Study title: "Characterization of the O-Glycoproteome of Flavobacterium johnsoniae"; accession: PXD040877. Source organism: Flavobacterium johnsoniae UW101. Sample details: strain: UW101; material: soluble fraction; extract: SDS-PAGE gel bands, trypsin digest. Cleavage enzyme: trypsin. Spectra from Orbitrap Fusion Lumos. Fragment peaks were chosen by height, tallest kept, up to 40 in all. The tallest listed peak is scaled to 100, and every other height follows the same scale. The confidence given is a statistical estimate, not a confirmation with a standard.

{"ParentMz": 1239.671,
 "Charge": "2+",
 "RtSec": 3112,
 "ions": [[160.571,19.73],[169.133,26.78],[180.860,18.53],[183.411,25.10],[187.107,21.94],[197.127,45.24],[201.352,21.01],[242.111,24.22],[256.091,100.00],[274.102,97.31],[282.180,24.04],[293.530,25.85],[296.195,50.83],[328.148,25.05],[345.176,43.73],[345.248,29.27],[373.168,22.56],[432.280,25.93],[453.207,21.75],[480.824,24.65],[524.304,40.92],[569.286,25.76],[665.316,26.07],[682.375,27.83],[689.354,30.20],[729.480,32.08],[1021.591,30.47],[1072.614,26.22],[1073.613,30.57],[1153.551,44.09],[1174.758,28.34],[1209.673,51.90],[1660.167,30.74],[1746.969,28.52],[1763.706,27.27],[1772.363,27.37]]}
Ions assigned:
| m/z | ion |
|---|---|
| 345.248 | y3 +VVK |
| 432.280 | y4 +S |
| 729.480 | y7 +AIL |
| 1072.614 | y10 +DID |
| 1209.673 | y11 +H |
| 274.102 | b3 +GTD |
| 373.168 | b4 +V |
| 569.286 | b6 +PV |
| 256.091 | b3-18 |
| 345.176 | a4 |
| 296.195 | int(VPV) |
| 524.304 | int(PVVLD) |
| 1073.613 | y10 iso1 |
Candidate sequences:
1. GTDVPVVLDLM(ox)IHDIDAILSVVK (prob. 90%)
PTMs: oxidation on M11
Formula: C111H188N26O35S
Explained intensity: 48%
Bonds covered: 8 of 22
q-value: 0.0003
From protein: Oxidoreductase domain protein (Fjoh_3447, A5FEA6)
Protein positions: 151-173